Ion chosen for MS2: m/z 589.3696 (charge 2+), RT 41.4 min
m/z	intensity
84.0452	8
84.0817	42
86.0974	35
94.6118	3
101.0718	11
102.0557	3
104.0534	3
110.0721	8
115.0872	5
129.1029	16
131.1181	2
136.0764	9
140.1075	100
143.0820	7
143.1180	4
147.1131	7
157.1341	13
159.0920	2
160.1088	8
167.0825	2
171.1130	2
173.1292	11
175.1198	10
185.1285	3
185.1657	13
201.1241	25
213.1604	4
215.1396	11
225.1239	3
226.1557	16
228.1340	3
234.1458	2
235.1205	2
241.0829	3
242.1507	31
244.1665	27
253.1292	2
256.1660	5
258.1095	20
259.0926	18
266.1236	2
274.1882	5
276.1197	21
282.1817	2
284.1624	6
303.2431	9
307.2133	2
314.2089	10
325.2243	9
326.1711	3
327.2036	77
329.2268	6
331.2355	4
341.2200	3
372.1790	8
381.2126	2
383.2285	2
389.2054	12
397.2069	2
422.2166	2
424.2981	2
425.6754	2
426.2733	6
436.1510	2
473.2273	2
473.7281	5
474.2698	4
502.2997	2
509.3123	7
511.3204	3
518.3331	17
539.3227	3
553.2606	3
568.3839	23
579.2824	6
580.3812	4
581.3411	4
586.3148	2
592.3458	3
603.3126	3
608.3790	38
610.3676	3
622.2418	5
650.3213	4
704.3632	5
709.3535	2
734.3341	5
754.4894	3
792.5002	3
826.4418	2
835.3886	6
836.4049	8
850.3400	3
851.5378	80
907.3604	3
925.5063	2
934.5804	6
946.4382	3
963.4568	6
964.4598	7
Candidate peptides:
* AAK[Propionyl]PSVPKVPK [very likely]
Calculated monoisotopic mass: 1176.7230 Da
Share of listed intensity explained: 40%
Species: Homo sapiens
Residues the ladder does not order: S5-V6, P7-V9
Fragment assignments:
m/z 84.0817: K-NH3 immonium
m/z 115.0872: a2
m/z 129.1029: y1-H2O
m/z 143.0820: b2
m/z 147.1131: y1
m/z 226.1557: y2-H2O
m/z 244.1665: y2
m/z 284.1624: int(PSV)
m/z 325.2243: y3-H2O
m/z 327.2036: b3
m/z 381.2126: int(PSVP)
m/z 426.2733: y8++
m/z 509.3123: int(PSVPK)
m/z 518.3331: y9++
m/z 568.3839: y5
m/z 592.3458: b6-H2O
m/z 608.3790: int(PSVPKV)
m/z 754.4894: y7
m/z 851.5378: y8
m/z 934.5804: b9

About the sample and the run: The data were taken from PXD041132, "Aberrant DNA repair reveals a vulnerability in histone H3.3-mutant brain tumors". Material from Homo sapiens was analysed. Experimental condition: strain: U2OS; material: cells (histone gel bands from total extract). Proteolysis: trypsin. Instrument = Q Exactive HF; fragmentation = HCD.